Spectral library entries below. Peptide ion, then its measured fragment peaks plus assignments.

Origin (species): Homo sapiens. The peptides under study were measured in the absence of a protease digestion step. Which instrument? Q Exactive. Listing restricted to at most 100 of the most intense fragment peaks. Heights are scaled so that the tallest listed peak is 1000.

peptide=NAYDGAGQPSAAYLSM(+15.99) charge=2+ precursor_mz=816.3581
253.085 1000 [y2]
166.053 520 [y1]
855.389 478 [y8]
136.076 280 [immonium Y]
129.102 257
777.316 232 [b8]
189.087 204 [y2-CH4SO]
204.087 196
603.313 194 [internal PSAAYL]
529.215 191
138.055 190
349.150 179 [b3]
366.170 159 [y3]
494.026 152
759.308 141 [b8-H2O]
592.238 140 [b6]
690.343 140
1572.842 139
888.455 131
760.295 130 [b8-NH3]
856.380 129
327.166 127 [internal PSAA]
235.074 123 [y2-H2O]
675.291 122
226.120 120 [internal QP]
488.250 118
462.235 117
464.178 115 [b4]
186.088 114 [b2]
490.232 112 [internal PSAAY]
791.394 111 [y8-CH4SO]
152.056 110
1103.485 108 [b12]
837.382 106 [y8-H2O]
666.288 99
1266.533 97 [b13]
429.174 96
788.390 96
918.420 92
1085.478 92 [b12-H2O]
494.101 90
355.070 86
126.055 86
158.093 86 [a2]
1250.525 85
348.160 79 [y3-H2O]
575.219 78
547.217 74
742.271 70
481.203 68
213.087 67
168.066 63
136.062 62
631.245 62 [b7-H2O]
585.302 60
256.129 60 [internal PSA]
154.050 57
120.080 55
504.163 55
171.078 54
240.134 54
434.202 52
383.242 52
238.118 48 [internal PSA-H2O]
314.143 46
123.507 46
197.638 45
287.100 45
211.144 43
173.130 40
123.517 39
130.050 38
149.925 37
Match confidence: 0.99

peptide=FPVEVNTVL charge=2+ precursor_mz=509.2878
769.389 1000 [b7-H2O]
686.350 561 [b6]
787.396 468 [b7]
572.307 369 [b5]
473.240 334 [b4]
132.102 312 [y1]
326.171 262 [internal PVE]
425.239 249 [internal PVEV]
741.393 229
622.318 209
759.407 168 [a7]
544.314 151 [a5]
120.079 135 [immonium F]
539.282 123 [internal PVEVN]
742.385 106
640.329 91 [internal PVEVNT]
840.464 91
344.198 84 [b3]
245.128 82 [b2]
669.327 77 [b6-NH3]
593.303 76
197.128 66 [internal PV]
198.087 61 [internal NT-H2O]
217.133 55 [a2]
693.388 52
444.220 52
169.133 48 [internal PV-CO]
445.248 47 [a4]
724.368 44
231.170 41 [y2]
688.331 39
160.042 39
658.358 39 [a6]
426.194 38
397.243 37
554.295 36 [b5-H2O]
173.128 36 [internal TV-CO]
773.398 35
394.204 34
527.283 33
229.118 32 [internal VE]
726.364 31
655.342 29
315.165 29 [internal VNT]
408.189 28
529.267 28
216.098 26 [internal NT]
525.266 26
522.258 26
752.363 26
393.712 25
886.462 25 [b8]
462.234 23
362.687 23
751.380 23
455.226 22 [b4-H2O]
841.433 22
721.386 22
526.304 22
343.161 22 [internal EVN]
556.277 22
325.150 21 [internal EVN-H2O]
407.229 20
869.439 20 [b8-NH3]
570.260 19
740.387 19
201.125 19 [internal TV]
696.371 19
605.297 19
166.086 19
591.278 18
136.076 18
343.198 18
263.655 18
243.134 18
597.327 18
345.156 17
594.327 17
171.077 17
858.472 17 [a8]
182.081 17
494.730 16
639.342 16
153.065 16
214.119 16 [internal VN]
367.679 15
868.449 15 [b8-H2O]
343.677 15
628.337 15
986.813 15
226.119 15
642.316 14
671.308 13
320.177 13
704.359 13
715.368 13
329.101 13
443.262 12
668.341 12 [b6-H2O]
363.164 12
Match confidence: 0.90
Could also be: PFVEVNTVL (0.05)

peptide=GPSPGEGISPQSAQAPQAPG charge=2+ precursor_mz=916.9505
1832.902 1000
173.092 568 [y2]
1259.648 450
1146.564 443
297.156 417 [internal QAP]
1364.642 313 [b15]
460.167 306
226.118 274 [y3-H2O]
469.241 246 [y5]
1660.781 186 [b18]
782.362 185 [b9]
695.341 158 [b8]
986.533 157
1346.632 153 [b15-H2O]
879.427 142 [b10]
1148.559 140
1615.787 136
244.128 127 [y3]
1293.604 118 [b14]
1815.877 114
244.093 93 [internal GEG]
670.315 86
688.369 85
1775.867 80 [y19]
573.252 75
1051.501 75 [y11]
560.313 74
331.124 72
368.193 70 [internal AQAP]
1348.629 65
677.322 63 [b8-H2O]
493.789 62
1089.543 62
1123.541 59
357.177 59 [internal GEGI]
1373.737 57
540.277 57 [y6]
764.353 56 [b9-H2O]
1590.755 54
999.511 53
525.233 53 [b6]
443.140 51
583.284 51 [internal PQSAQA]
801.455 51
1165.560 50 [b13]
1007.471 49 [b11]
582.253 49 [b7]
966.466 48
853.402 47
1112.581 47
512.247 46 [internal PQSAQ]
1129.541 46
574.265 45
454.227 44 [internal PGEGI]
668.338 43 [y7]
1336.644 41 [a15]
682.827 41
217.082 41
284.125 40 [internal PGE]
1202.646 40
1275.580 40 [b14-H2O]
1113.600 40
1136.561 39
1643.752 39 [b18-NH3]
686.333 38
599.282 36
840.435 36
442.155 36
136.061 36
556.222 36
1243.636 35
1439.708 35
152.056 35
528.223 35
545.254 34
872.493 34
204.086 33
1374.704 33
1124.519 32
1242.619 32
496.250 32
413.260 31
426.236 31 [internal ISPQ]
169.096 30
432.174 29
863.430 29
198.124 28
276.155 28
766.378 28
830.906 27
1001.530 27
687.368 27
950.449 26
479.228 26
129.102 26
652.308 25
510.215 25
719.876 25
123.449 25
507.222 24 [b6-H2O]
Match confidence: 0.99